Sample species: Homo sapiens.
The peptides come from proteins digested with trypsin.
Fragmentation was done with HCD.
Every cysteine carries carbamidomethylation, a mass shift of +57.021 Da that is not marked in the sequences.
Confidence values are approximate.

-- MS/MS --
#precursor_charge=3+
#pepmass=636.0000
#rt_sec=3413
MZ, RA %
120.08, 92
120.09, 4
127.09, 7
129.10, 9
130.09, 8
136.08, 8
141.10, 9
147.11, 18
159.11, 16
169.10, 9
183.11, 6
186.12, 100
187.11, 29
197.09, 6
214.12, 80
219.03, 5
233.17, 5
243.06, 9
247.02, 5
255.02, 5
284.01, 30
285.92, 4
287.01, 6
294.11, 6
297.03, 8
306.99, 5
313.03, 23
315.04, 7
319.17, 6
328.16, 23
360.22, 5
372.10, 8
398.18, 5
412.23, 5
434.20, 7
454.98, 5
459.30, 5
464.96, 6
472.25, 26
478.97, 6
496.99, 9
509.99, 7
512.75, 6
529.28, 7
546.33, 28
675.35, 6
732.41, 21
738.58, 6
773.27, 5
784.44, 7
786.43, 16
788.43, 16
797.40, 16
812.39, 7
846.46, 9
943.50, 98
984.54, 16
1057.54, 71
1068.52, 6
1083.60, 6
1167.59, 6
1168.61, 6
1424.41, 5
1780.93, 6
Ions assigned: 147.11 = y1, 360.22 = y3, 459.30 = y4, 546.33 = y5, 732.41 = y6, 846.46 = y7, 943.50 = y8, 472.25 = y8^2, 1057.54 = y9, 529.28 = y9^2, 129.10 = y1-H2O, 130.09 = y1-NH3, 398.18 = int(PNW), 136.08 = immonium Y
What it could be:
1) LEYTKN(+0.98)VNPNWSVNVK (moderate)
2) LEYTKNVNPNWSVNVK at M+1 (very low)
Protein's organism: Homo sapiens; Observed mass: 1904.978 Da